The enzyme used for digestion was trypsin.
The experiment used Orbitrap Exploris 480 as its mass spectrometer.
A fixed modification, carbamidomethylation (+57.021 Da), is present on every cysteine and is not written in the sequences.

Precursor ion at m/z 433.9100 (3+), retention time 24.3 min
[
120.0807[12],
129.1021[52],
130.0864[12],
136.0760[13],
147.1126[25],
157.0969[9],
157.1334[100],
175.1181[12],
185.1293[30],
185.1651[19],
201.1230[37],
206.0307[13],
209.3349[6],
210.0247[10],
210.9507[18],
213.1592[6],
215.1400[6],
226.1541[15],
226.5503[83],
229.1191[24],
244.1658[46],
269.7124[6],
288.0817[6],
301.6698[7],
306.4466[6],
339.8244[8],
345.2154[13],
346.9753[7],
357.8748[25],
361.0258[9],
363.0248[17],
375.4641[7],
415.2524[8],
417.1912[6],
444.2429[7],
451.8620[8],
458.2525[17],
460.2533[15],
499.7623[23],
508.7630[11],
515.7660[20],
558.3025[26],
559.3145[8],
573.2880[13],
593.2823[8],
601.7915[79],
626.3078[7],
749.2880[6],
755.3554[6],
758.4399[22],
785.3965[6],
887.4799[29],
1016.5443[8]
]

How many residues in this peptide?
12 residues.

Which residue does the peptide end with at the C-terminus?
Lysine (K)

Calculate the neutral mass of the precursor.
Subtract 1.00728 from the m/z and multiply the result by 3: 1298.708 Da.

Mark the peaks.
129.1021 -> y(1)-H2O | 130.0864 -> y(1)-NH3 | 147.1126 -> y(1) | 157.1334 -> a(2) | 185.1293 -> b(2) | 226.1541 -> y(2)-H2O | 244.1658 -> y(2) | 345.2154 -> y(3) | 444.2429 -> y(8)(2+) | 499.7623 -> y(9)-H2O(2+) | 508.7630 -> y(9)(2+) | 558.3025 -> y(10)(2+) | 758.4399 -> y(7) | 887.4799 -> y(8) | 1016.5443 -> y(9)

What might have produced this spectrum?
1) ALVEEGKN[+0.9840]ITPK - probable

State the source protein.
Saccharopine dehydrogenase [NADP(+), L-glutamate-forming] (FOMPIDRAFT_1026538, S8DL08, Fomitopsis schrenkii), residues 282 to 293.

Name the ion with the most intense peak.
The peak at m/z 157.1334 is assigned to a(2), which represents the first 2 residues (AL), charge 1+, minus CO.